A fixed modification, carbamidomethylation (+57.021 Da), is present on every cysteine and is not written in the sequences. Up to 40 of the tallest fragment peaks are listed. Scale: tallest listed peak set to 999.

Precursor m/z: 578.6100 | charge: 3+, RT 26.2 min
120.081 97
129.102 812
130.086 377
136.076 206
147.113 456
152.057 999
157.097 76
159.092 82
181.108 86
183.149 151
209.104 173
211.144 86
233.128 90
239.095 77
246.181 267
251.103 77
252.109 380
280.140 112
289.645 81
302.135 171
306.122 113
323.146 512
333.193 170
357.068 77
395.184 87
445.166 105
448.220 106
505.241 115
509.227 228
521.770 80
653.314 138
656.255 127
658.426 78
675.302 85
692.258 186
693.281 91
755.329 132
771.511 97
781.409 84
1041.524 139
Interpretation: [+43.0058]-AHAWPSPYKDYEVK
Confidence: strong
PTMs: carbamylation on the N-terminus; Elemental formula: C81H112N20O23; Calculated mass: 1732.8209 Da; Intensity explained: 51%; Protein match: Retinoic acid-induced protein 3 (GPRC5A, Q8NFJ5); Position in protein: 340-353; Neutral mass: 1732.808 Da; Order not shown by the fragments: A1-H2, P5-S6, P7-Y8, D10-E12
Matched peaks: y1-H2O at 129.102, b3 at 323.146, y1 at 147.113, b2 at 252.109, y1-NH3 at 130.086, y2 at 246.181, b4 at 509.227, immonium Y at 136.076, y8 at 1041.524, y5 at 653.314, internal HAW at 395.184, b6-H2O at 675.302, y6 at 781.409, immonium W at 159.092

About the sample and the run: Biological source: Homo sapiens. Experimental condition: material: lung tissue; clinical group: adjacent non-tumor lung; method: label-free LC-MS/MS, Q Exactive, basic reversed-phase fractionation; fraction: bRPLC fraction 04. Digested with trypsin. Acquired with HCD fragmentation.